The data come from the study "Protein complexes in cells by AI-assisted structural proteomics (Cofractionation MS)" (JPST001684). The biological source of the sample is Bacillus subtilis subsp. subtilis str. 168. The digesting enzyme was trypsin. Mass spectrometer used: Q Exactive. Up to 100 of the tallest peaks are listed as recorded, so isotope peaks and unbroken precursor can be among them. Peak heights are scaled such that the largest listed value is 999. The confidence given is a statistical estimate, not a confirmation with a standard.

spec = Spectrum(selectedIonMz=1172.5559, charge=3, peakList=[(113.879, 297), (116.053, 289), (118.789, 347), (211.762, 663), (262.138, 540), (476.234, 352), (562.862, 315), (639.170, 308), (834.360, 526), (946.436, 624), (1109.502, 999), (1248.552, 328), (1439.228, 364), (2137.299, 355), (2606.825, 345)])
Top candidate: FVPSASGATFDTPNPATGETLMTLYEAQAADVDK [low, 60%]
Ions assigned:
mz,ion
1109.502,y10
946.436,y9
262.138,y2
476.234,y4